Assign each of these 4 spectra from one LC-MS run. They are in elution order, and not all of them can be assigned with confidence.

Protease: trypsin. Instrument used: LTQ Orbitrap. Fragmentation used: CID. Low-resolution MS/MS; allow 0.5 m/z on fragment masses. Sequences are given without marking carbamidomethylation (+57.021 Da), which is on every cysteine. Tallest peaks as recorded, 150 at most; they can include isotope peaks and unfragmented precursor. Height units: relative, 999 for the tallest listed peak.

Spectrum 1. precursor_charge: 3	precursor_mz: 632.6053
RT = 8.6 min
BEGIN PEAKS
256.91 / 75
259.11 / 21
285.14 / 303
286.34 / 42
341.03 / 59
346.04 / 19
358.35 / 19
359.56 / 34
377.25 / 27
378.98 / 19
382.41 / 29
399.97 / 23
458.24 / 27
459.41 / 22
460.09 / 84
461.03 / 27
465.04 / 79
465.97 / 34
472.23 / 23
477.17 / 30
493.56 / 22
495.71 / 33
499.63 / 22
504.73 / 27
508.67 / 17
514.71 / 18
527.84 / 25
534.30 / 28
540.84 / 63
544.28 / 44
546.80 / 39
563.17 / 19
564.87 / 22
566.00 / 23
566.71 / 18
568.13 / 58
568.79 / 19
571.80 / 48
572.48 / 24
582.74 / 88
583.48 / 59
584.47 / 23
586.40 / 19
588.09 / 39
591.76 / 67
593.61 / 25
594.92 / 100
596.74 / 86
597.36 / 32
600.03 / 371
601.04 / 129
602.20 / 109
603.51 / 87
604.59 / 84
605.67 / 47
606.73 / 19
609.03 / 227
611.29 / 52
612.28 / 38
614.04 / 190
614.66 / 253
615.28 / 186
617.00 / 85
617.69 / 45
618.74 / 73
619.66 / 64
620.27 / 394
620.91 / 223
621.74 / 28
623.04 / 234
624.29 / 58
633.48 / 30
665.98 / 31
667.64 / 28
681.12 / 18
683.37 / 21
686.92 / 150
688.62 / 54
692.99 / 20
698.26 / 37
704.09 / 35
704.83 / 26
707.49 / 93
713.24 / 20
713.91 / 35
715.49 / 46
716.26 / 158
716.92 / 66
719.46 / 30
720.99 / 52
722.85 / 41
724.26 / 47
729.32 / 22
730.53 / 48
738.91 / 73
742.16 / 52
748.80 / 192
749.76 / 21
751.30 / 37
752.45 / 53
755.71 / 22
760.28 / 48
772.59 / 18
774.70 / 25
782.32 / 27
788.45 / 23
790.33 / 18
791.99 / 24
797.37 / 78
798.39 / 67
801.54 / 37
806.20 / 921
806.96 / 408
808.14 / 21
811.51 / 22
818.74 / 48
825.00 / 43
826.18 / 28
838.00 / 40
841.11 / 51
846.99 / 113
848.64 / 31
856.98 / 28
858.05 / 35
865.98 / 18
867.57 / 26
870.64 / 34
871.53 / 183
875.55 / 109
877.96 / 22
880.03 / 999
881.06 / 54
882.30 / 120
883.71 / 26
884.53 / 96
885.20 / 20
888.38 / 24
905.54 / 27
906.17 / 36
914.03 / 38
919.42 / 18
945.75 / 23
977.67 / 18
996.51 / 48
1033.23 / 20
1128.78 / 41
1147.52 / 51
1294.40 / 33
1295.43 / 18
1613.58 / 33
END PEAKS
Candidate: HFDAERGSNGGSTDCTGK [very high, 99%]
Bond coverage: 8 of 17
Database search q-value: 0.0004
Measured neutral mass: 1894.794 Da
Peak labels: b2 (285.14) | y4 (465.04) | y4 iso1 (465.97) | b5 (600.03) | b5 iso1 (601.04) | b14-H2O²⁺ (707.49) | b14²⁺ (716.26) | y15²⁺ (748.80) | y16²⁺ (806.20) | b16²⁺ (846.99) | b17²⁺ (875.55) | y17²⁺ (880.03) | y9 (882.30)

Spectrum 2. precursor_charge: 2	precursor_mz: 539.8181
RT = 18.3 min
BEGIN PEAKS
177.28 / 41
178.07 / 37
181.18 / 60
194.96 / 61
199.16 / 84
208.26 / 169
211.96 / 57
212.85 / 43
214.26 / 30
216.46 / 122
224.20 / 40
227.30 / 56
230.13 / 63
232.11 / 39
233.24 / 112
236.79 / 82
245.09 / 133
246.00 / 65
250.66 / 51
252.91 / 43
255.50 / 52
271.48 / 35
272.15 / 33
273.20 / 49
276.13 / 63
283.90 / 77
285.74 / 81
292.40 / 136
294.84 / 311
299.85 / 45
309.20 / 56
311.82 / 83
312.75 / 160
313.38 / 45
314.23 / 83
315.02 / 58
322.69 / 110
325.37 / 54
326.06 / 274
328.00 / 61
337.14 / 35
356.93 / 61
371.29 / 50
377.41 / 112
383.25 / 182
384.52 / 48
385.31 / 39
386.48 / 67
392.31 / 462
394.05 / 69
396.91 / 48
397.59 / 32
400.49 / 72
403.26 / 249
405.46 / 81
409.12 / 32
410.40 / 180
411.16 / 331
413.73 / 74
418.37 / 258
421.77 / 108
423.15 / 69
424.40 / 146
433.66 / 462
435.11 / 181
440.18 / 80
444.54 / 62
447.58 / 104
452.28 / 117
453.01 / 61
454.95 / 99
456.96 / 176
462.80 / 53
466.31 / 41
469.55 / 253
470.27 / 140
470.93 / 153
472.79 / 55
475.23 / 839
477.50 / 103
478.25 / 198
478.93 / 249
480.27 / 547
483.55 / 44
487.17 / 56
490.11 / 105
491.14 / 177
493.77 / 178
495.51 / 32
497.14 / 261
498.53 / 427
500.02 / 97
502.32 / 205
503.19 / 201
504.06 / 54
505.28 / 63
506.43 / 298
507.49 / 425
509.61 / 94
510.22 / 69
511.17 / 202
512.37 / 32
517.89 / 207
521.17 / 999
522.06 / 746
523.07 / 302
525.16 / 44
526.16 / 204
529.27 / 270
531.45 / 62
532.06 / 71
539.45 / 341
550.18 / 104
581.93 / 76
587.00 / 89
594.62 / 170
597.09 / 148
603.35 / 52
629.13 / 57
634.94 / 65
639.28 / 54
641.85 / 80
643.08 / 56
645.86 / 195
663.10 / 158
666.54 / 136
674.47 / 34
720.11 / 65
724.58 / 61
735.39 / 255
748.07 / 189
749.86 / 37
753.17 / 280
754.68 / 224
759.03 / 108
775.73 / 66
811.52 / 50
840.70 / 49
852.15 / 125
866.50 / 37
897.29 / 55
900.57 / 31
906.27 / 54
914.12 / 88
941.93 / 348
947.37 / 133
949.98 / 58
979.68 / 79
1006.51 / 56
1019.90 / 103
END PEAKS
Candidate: VLLGPHVSEK [very low, 30%]; alternatively anything else [moderate, 70%]
Measured neutral mass: 1077.622 Da
Peak labels: b2-H2O (194.96) | y2 (276.13) | b3 (326.06) | b4 (383.25) | y8²⁺ (433.66) | b5 (480.27) | y7 (753.17)

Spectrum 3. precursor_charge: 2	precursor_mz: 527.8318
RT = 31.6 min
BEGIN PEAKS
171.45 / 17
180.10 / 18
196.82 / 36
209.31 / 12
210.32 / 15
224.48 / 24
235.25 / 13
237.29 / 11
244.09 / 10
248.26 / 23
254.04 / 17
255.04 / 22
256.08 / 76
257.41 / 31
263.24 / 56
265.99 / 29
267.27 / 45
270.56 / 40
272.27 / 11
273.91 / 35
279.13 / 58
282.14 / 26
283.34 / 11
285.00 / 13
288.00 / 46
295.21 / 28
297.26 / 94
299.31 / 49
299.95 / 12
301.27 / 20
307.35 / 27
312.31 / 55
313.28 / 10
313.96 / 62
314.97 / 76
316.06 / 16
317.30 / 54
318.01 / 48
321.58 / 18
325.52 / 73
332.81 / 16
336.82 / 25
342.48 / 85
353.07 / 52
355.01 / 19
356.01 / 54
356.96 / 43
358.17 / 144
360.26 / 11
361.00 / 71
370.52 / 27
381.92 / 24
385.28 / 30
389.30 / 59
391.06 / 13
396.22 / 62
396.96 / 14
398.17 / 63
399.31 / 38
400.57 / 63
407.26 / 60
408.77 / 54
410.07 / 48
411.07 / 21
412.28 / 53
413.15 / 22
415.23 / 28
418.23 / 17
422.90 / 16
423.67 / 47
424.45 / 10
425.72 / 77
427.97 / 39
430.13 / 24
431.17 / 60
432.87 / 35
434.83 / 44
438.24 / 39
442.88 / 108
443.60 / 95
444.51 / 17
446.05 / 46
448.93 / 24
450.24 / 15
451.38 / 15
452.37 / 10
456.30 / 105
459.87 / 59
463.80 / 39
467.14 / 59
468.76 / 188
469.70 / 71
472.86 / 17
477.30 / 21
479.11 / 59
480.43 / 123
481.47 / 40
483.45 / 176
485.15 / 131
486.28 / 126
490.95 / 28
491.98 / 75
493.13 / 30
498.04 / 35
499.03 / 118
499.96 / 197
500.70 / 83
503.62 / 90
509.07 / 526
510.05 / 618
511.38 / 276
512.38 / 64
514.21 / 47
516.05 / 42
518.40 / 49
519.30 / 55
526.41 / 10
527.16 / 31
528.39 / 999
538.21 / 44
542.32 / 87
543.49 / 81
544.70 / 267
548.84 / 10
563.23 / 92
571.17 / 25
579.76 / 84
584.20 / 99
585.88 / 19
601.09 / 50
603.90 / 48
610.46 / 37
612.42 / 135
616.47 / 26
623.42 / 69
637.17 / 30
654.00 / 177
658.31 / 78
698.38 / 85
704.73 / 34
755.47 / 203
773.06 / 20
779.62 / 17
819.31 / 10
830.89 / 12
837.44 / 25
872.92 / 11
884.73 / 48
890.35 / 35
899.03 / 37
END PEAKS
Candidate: VAEPLITLAK [low, 50%]; alternatively anything else [low, 50%]
Measured neutral mass: 1053.649 Da
Peak labels: b3-H2O (282.14) | y8²⁺ (442.88) | b5 (510.05) | b6 (623.42) | y6 (658.31) | y7 (755.47) | b8 (837.44)

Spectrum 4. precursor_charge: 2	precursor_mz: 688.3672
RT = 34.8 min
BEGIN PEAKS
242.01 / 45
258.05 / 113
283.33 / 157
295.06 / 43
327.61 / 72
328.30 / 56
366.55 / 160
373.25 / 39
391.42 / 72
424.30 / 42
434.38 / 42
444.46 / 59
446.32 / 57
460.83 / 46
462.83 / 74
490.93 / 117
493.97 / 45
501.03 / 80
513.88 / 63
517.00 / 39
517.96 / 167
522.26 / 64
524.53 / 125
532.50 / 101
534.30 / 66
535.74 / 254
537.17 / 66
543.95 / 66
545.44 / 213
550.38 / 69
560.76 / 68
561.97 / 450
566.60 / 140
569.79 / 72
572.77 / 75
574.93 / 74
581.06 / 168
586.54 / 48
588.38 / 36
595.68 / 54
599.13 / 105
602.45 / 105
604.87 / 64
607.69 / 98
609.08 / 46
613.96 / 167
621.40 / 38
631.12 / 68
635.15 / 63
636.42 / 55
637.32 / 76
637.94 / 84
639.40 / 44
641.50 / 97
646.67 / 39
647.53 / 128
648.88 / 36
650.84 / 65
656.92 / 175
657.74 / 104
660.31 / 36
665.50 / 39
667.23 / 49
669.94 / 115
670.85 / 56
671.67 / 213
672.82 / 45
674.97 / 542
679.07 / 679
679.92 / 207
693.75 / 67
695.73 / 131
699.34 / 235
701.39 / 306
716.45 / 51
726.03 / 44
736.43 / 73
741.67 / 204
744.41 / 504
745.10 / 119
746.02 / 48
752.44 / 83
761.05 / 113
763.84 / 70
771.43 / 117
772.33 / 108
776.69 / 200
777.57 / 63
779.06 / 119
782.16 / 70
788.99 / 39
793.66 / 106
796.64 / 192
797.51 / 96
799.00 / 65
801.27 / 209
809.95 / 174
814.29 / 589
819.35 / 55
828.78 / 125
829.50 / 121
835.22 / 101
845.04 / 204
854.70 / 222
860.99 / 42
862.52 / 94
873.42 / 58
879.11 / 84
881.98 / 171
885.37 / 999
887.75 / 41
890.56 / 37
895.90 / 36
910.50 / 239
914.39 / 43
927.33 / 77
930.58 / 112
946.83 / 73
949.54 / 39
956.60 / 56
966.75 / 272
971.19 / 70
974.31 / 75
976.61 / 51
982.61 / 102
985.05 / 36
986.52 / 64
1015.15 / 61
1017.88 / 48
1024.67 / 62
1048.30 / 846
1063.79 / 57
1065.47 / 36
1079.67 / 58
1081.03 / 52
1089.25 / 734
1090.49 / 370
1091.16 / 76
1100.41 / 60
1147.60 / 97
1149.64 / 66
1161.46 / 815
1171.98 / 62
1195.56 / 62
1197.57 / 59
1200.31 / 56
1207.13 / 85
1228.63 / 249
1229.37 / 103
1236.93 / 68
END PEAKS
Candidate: unassigned
Measured neutral mass: 1374.720 Da